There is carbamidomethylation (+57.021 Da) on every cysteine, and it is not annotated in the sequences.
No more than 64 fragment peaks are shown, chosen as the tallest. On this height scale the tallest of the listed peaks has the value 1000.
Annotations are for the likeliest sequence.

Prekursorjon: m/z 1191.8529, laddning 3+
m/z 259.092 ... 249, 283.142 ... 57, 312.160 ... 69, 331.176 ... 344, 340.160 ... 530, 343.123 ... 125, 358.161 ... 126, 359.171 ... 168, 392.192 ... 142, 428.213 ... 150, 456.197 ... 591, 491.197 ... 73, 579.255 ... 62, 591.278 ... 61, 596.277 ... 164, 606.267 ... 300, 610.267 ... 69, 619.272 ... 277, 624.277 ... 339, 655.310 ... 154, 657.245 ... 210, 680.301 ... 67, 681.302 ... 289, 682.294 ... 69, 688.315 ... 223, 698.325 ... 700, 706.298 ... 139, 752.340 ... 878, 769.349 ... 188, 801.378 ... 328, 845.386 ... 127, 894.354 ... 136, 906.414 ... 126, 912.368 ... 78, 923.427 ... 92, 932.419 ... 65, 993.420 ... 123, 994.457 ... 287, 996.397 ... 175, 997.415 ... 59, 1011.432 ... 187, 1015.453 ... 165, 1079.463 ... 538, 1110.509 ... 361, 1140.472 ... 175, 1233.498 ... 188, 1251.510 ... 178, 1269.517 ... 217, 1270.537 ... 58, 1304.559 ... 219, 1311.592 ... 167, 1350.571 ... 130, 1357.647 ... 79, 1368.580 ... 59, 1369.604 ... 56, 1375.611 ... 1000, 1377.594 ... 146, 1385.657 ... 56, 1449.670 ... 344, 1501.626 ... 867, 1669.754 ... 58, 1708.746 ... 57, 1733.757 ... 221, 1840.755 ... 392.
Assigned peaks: 491.197 (y4), 845.386 (y8), 1501.626 (y15), 1840.755 (y19), 624.277 (b7), 932.419 (b11), 1079.463 (b12), 1304.559 (b15), 1375.611 (b16), 1733.757 (b20), 606.267 (b7-18), 283.142 (a2), 340.160 (a3), 596.277 (a7), 358.161 (VEE internal), 359.171 (PGGF internal)
Top candidate: FYGAGGAPPGGM[Oxidation]PGAAPGGFPGGQPGADSNDGPTVEEVD
Probability: 0.60
Precursor neutral mass: 3572.537 Da

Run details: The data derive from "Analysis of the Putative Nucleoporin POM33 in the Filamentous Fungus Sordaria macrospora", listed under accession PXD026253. The sample was taken from Sordaria macrospora. Recorded for this sample: material: mycelium; medium: biomalt maize medium (BMM), liquid; time: 3 days growth; extract: anti-TagRFP-T pulldown, in-gel tryptic digest. Protease: trypsin. Spectrometer: Q Exactive HF. These are deconvoluted peaks, so an ion of higher charge, the precursor included, can appear at its 1+ m/z.